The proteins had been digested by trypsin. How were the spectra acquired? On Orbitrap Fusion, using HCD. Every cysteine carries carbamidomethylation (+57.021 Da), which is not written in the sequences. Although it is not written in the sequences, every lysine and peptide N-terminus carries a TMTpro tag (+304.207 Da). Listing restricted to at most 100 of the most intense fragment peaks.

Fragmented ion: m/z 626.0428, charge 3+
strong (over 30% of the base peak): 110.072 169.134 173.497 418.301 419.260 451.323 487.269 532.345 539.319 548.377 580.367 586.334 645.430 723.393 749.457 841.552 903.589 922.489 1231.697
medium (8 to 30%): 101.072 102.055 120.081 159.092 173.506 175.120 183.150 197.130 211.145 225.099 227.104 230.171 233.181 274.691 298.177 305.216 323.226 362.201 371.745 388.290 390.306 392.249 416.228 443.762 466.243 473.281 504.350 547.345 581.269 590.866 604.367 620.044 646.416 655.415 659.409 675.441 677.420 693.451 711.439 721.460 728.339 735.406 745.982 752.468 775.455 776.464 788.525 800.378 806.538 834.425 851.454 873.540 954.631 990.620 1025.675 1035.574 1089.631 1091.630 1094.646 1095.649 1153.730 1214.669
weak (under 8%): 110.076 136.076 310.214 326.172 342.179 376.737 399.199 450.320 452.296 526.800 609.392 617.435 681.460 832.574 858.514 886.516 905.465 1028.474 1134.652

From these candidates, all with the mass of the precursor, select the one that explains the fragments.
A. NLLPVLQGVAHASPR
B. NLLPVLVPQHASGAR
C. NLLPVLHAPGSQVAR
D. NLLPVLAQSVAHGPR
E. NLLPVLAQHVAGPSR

Answer: E (NLLPVLAQHVAGPSR). Matching b and y ions: 10 for A, 10 for B, 11 for C, 16 for D and 18 for E.

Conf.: 0.99
Fragment ions: 101.07: immonium Q; 110.07: immonium H; 175.12: y_1; 305.22: whole tag; 310.21: int. LPV; 342.18: y_3-NH3; 362.20: y_7^2; 399.20: y_4-NH3; 416.23: y_4; 419.26: b_1; 487.27: y_5; 504.35: a_2; 532.35: b_2; 586.33: y_6; 617.44: a_3; 620.04: p-H2O^3; 645.43: b_3; 723.39: y_7; 834.43: y_8-NH3; 841.55: b_5; 851.45: y_8; 905.47: y_9-NH3; 922.49: y_9; 954.63: b_6; 1025.68: b_7; 1035.57: y_10; 1134.65: y_11; 1153.73: b_8; 1214.67: y_12-NH3; 1231.70: y_12